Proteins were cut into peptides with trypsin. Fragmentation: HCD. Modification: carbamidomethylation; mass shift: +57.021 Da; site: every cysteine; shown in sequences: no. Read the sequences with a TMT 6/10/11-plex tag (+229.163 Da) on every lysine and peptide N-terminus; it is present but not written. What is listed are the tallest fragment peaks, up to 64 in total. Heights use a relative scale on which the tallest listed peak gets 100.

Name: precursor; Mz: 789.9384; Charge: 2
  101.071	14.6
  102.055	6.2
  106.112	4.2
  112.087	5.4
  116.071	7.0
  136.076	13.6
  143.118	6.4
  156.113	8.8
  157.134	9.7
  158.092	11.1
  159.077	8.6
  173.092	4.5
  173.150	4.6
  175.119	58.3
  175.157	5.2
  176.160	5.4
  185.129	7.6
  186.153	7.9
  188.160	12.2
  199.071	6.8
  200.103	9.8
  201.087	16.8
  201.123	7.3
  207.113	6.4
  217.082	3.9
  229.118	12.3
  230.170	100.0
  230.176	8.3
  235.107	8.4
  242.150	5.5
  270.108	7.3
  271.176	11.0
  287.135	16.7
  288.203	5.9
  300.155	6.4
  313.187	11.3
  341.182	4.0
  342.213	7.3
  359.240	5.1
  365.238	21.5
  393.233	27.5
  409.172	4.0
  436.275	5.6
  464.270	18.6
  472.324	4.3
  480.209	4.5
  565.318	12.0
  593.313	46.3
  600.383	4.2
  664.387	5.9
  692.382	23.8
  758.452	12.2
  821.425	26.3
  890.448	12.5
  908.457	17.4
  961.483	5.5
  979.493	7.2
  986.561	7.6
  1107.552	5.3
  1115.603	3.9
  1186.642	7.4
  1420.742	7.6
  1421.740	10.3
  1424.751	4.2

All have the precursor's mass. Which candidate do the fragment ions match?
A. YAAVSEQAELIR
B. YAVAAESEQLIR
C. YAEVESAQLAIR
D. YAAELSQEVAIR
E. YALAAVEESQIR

Answer: C (YAEVESAQLAIR). The b and y ion matches total 6 for A, 6 for B, 17 for C, 7 for D and 6 for E.

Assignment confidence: 99%
Assigned peaks:
- 101.071: Q immonium
- 102.055: E immonium
- 112.087: R-NH3 immonium
- 136.076: Y immonium
- 157.134: LA-CO internal
- 158.092: y1-NH3+
- 159.077: SA internal
- 173.092: AE-CO internal
- 175.119: y1+
- 185.129: LA internal
- 199.071: ES-H2O internal
- 200.103: AQ internal
- 201.087: AE internal
- 201.123: EV-CO internal
- 217.082: ES internal
- 229.118: EV internal
- 230.170: intact tag
- 242.150: QL internal
- 271.176: y2-NH3+
- 287.135: SAQ internal
- 288.203: y2+
- 300.155: AEV internal
- 313.187: AQL internal
- 342.213: y3-NH3+
- 359.240: y3+
- 365.238: a1+
- 393.233: b1+
- 436.275: a2+
- 464.270: b2+
- 472.324: y4+
- 565.318: a3+
- 593.313: b3+
- 600.383: y5+
- 664.387: a4+
- 692.382: b4+
- 758.452: y7+
- 821.425: b5+
- 890.448: b6-H2O+
- 908.457: b6+
- 961.483: b7-H2O+
- 979.493: b7+
- 986.561: y9+
- 1107.552: b8+
- 1115.603: y10+
- 1186.642: y11+